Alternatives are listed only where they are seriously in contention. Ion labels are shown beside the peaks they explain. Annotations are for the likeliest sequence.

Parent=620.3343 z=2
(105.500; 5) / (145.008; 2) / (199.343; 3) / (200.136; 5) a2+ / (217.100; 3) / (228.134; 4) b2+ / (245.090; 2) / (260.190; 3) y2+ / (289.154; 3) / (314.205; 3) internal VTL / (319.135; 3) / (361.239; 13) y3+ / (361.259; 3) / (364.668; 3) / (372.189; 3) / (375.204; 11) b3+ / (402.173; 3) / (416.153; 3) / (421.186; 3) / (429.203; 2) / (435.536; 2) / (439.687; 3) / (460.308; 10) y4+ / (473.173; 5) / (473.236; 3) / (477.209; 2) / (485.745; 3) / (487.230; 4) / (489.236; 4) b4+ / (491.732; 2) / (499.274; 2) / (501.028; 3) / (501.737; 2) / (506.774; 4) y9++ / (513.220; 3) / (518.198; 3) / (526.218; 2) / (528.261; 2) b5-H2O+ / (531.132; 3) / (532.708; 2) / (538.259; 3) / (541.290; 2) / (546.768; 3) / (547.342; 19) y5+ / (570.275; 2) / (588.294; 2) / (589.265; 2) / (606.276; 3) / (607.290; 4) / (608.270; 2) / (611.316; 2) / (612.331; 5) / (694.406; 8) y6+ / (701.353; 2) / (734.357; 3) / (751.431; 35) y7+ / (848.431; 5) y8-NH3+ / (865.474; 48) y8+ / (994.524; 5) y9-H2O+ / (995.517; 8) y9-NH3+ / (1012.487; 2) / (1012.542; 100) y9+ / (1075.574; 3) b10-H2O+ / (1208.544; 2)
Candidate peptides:
1. [Carbamidomethyl]-GIFNGFSVTLK (prob. 65%)
2. none of these (prob. 35%)
Neutral mass: 1238.654 Da

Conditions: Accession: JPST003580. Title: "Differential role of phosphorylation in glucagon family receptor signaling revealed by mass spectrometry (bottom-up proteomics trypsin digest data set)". Sample: Homo sapiens. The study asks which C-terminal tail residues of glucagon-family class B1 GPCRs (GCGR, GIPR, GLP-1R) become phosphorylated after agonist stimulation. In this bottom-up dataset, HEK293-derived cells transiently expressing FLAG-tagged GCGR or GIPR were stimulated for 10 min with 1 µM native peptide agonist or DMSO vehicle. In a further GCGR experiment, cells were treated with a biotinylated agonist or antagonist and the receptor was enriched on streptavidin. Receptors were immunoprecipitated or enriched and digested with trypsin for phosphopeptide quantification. Conditions of this sample: strain: FreeStyle 293-F; material: cells; treatment: GIP (1-42); dose: 1 µM; time: 10 min. The proteins underwent trypsin digestion.